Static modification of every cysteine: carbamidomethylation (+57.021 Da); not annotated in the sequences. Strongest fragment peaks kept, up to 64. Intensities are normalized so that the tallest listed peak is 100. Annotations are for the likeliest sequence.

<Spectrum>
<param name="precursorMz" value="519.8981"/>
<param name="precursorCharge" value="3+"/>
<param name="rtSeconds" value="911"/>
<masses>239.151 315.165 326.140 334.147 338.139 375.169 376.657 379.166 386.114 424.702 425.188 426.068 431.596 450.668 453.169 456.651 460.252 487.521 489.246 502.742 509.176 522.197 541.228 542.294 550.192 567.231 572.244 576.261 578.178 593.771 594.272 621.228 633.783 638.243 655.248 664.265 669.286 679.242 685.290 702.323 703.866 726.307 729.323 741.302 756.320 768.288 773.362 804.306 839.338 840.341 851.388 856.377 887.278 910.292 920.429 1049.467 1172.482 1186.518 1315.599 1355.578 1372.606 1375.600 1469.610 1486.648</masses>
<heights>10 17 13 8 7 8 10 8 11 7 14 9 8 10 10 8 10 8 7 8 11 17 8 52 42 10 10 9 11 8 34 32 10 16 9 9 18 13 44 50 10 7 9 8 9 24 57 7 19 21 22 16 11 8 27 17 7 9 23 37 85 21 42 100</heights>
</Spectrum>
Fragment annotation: y13 at 1486.648, y12 at 1372.606, y7 at 773.362, y5 at 542.294, y6 at 702.323, y6-17 at 685.290, y13-17 at 1469.610, y12-17 at 1355.578, b6-17 at 621.228, y8 at 920.429, b7-17 at 768.288, y11 at 1315.599, b8-17 at 839.338, y3 at 315.165, y9 at 1049.467, b6 at 638.243, y10 at 1186.518, y7-17 at 756.320, y10^2+ at 593.771
ID: ANGEHEFACVQGQ[-17.0265]K
Estimated probability: 60%
Runners-up: ANGEHEFACVQ[-17.0265]GQK - 10%
Positional isomers that this scan does not fully resolve.
Neutral mass: 1556.672 Da

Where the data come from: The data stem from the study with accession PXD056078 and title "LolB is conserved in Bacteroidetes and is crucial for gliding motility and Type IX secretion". Derived from Flavobacterium johnsoniae. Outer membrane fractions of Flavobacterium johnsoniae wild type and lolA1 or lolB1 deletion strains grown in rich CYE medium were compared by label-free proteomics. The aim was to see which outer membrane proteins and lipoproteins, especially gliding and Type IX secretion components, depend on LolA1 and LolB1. Cleavage enzyme: trypsin. The instrument was timsTOF Pro.